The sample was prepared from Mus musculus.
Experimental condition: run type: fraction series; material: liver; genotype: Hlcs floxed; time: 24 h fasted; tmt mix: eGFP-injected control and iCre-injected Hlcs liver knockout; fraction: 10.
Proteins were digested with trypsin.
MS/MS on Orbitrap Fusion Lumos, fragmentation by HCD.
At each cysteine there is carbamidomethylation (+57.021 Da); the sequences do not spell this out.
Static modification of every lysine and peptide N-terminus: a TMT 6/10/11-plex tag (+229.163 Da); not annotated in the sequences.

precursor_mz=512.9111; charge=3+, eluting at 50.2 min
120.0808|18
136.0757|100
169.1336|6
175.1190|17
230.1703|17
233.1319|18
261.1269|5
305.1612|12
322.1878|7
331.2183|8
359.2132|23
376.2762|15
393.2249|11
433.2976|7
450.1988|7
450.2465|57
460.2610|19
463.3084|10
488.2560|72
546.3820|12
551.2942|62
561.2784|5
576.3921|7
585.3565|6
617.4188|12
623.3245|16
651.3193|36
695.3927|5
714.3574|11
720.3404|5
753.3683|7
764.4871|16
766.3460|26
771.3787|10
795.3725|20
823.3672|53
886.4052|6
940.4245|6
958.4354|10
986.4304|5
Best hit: EEYN[Deamidated]GYTGAFR (confidence 0.99)
Formula: C66[13C]4H98N15[15N]O23
Share of listed intensity explained: 81%
Backbone bonds with an ion: 10 of 10
Observed mass: 1535.711 Da
Order taken from the database: none
Peak identities: 120.0808 F immonium, 136.0757 Y immonium, 175.1190 y1, 230.1703 tag ion, 305.1612 y2-17, 322.1878 y2, 331.2183 a1, 359.2132 b1, 393.2249 y3, 450.2465 y4, 460.2610 a2, 488.2560 b2, 551.2942 y5, 623.3245 a3, 651.3193 b3, 714.3574 y6, 753.3683 y7-18, 766.3460 b4, 771.3787 y7, 795.3725 a5, 823.3672 b5, 886.4052 y8, 958.4354 a6, 986.4304 b6